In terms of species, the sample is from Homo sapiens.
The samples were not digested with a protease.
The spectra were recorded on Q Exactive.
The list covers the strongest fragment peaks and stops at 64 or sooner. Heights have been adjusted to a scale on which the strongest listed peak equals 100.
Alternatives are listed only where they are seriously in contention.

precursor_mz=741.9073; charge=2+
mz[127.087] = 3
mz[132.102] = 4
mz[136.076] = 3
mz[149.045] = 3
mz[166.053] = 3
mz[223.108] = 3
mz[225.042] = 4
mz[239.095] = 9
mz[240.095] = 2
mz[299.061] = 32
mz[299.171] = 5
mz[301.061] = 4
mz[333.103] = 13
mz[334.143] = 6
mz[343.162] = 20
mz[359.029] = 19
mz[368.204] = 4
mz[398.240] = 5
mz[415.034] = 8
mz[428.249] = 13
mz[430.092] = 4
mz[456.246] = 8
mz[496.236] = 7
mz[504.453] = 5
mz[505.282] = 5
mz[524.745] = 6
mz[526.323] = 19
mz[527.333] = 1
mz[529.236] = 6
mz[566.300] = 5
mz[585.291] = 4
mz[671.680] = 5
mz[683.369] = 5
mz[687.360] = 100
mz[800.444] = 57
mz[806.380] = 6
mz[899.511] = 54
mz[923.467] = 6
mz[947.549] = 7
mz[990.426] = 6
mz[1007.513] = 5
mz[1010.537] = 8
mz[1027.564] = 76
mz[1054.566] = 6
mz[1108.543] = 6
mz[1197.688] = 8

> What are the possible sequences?
GDIGIQVLPNRPFG 0.99

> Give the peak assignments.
{"y2": 223.108, "internal GIQ": 299.171, "b4": 343.162, "internal PNR": 368.204, "internal GIQV": 398.240, "a5": 428.249, "b5": 456.246, "b6-H2O": 566.300, "b7": 683.369, "y6": 687.360, "y7": 800.444, "y8": 899.511, "y9-NH3": 1010.537, "y9": 1027.564, "y11": 1197.688}